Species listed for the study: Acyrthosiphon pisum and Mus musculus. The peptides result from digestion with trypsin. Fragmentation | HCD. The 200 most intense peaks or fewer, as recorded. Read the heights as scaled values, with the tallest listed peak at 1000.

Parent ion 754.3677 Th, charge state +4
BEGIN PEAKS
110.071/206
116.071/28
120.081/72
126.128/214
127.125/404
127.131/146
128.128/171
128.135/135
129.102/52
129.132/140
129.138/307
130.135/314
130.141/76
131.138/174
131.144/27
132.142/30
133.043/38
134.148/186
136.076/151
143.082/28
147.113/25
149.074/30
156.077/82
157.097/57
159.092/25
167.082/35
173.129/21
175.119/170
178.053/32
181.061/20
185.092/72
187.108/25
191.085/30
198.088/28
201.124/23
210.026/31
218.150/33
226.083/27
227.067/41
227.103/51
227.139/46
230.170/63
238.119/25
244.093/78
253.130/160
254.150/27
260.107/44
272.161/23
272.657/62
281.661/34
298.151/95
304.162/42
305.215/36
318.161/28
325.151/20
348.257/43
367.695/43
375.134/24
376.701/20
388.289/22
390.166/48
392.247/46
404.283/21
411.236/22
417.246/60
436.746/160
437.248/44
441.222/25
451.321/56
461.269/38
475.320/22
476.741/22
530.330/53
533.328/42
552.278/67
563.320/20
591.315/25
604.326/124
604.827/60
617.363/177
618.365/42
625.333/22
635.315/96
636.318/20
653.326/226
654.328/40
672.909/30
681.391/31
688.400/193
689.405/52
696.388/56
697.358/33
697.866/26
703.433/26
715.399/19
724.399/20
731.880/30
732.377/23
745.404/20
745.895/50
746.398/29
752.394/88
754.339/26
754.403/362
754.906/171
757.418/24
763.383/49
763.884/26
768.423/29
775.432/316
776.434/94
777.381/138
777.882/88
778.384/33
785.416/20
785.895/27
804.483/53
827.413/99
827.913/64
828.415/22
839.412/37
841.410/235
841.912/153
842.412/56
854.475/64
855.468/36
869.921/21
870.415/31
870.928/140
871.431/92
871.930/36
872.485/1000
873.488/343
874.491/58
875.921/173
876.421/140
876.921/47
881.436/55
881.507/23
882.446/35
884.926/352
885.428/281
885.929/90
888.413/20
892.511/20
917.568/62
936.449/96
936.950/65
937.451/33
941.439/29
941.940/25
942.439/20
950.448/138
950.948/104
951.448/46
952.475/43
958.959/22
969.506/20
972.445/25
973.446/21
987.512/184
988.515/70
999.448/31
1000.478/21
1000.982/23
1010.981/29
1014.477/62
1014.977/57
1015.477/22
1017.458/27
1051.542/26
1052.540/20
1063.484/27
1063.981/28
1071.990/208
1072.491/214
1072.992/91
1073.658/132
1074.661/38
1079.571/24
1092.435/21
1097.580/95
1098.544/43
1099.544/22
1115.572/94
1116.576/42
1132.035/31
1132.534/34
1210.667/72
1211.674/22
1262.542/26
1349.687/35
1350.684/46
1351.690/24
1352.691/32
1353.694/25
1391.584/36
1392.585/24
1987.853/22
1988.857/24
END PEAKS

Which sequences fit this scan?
{"[TMTpro]-SC[Carbamidomethyl]TVEAVRWC[Carbamidomethyl]QSMQDPSASLLER": "99%"}

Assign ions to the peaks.
tag reporter = 126.128 | tag reporter = 127.125 | tag reporter = 127.131 | tag reporter = 128.128 | tag reporter = 128.135 | tag reporter = 129.132 | tag reporter = 129.138 | tag reporter = 130.135 | tag reporter = 130.141 | tag reporter = 131.138 | tag reporter = 131.144 | tag reporter = 132.142 | immonium C(cam) = 133.043 | tag reporter = 134.148 | PS-CO internal = 157.097 | immonium W = 159.092 | PS-H2O internal = 167.082 | TV-CO internal = 173.129 | y1 = 175.119 | PS internal = 185.092 | TV internal = 201.124 | QD internal = 244.093 | ASL-H2O internal = 254.150 | MQ internal = 260.107 | ASL internal = 272.161 | y2 = 304.162 | tag ion = 305.215 | MQD internal = 375.134 | b1 = 392.247 | y3 = 417.246 | y8++ = 436.746 | y8++ M+1 = 437.248 | y4 = 530.330 | b2 = 552.278 | b8++ = 604.326 | b8++ M+1 = 604.827 | y5 = 617.363 | y5 M+1 = 618.365 | a3 = 625.333 | b3-H2O = 635.315 | b3-H2O M+1 = 636.318 | b3 = 653.326 | b3 M+1 = 654.328 | y6 = 688.400 | y6 M+1 = 689.405 | a4 = 724.399 | b4 = 752.394 | y7-H2O = 757.418 | y7 = 775.432 | y7 M+1 = 776.434 | b10++ = 777.381 | b10++ M+1 = 777.882 | b10++ M+2 = 778.384 | b11++ = 841.410 | b11++ M+1 = 841.912 | b11++ M+2 = 842.412 | y8-H2O = 854.475 | y8 = 872.485 | y8 M+1 = 873.488 | y8 M+2 = 874.491 | b12-H2O++ = 875.921 | b12-H2O++ M+1 = 876.421 | b12-H2O++ M+2 = 876.921 | b5 = 881.436 | b5 M+1 = 882.446 | b12++ = 884.926 | b12++ M+1 = 885.428 | b12++ M+2 = 885.929 | b13-H2O++ = 941.439 | b13-H2O++ M+1 = 941.940 | b13-H2O++ M+2 = 942.439 | b13++ = 950.448 | b13++ M+1 = 950.948 | b13++ M+2 = 951.448 | b6 = 952.475 | y9-H2O = 969.506 | y9 = 987.512 | y9 M+1 = 988.515 | b14++ = 1014.477 | b14++ M+1 = 1014.977 | b14++ M+2 = 1015.477 | b7 = 1051.542 | b7 M+1 = 1052.540 | b15-NH3++ = 1063.484 | b15-NH3++ M+1 = 1063.981 | b15++ = 1071.990 | b15++ M+1 = 1072.491 | b15++ M+2 = 1072.992 | y10-NH3 = 1098.544 | y10-NH3 M+1 = 1099.544 | y10 = 1115.572 | y10 M+1 = 1116.576 | y19++ = 1132.035 | y19++ M+1 = 1132.534

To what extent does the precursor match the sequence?
Theoretical m/z = 754.3668, thus error = +1.2 ppm.

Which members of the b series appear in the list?
b1, b2, b3, b4, b5, b6, b7, b8, b10, b11, b12, b13, b14 and b15.

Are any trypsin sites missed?
Uncut after R8; total 1.

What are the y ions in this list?
y1, y2, y3, y4, y5, y6, y7, y8, y9, y10 and y19.